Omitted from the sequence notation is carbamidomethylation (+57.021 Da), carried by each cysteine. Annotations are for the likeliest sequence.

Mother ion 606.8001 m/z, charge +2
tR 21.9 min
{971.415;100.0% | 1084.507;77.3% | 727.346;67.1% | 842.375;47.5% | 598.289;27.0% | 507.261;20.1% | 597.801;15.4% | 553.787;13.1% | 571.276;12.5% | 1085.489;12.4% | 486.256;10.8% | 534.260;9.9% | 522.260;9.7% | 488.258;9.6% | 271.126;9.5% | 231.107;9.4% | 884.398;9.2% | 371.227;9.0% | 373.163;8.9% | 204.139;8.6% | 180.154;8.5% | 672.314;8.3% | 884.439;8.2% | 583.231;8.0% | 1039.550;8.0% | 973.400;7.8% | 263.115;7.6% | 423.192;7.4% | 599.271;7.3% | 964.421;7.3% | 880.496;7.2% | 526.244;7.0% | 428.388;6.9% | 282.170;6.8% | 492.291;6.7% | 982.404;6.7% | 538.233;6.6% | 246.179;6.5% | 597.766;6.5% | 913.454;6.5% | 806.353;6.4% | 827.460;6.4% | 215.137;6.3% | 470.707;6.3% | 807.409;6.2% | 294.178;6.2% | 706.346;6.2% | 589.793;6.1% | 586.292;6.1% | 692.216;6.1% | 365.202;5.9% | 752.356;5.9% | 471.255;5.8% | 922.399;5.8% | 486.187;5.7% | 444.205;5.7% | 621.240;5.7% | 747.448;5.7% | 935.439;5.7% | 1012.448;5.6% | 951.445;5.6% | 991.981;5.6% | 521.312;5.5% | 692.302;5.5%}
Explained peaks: {"371.227": "b3", "486.256": "b4", "507.261": "y5", "526.244": "b5-NH3", "597.801": "prec-H2O^2", "598.289": "prec-NH3^2", "706.346": "b6", "727.346": "y7", "842.375": "y8", "971.415": "y9", "1084.507": "y10"}
Sequence: KLEDGYFGGAR
Est. probability: 99%
Modifications: none
Elemental formula: C54H81N15O17
Theoretical neutral mass: 1211.5935 Da
Share of listed intensity explained: 50%
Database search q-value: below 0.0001
Observed mass: 1211.586 Da
Residues whose order the peaks leave open: G5-Y6, F7-R11

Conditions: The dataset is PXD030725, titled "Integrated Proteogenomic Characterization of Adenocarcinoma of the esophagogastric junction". Material from Homo sapiens was analysed. Sample conditions: material: esophagogastric junction tissue. Cleavage enzyme: trypsin. Mass spectrometer used: autoflex.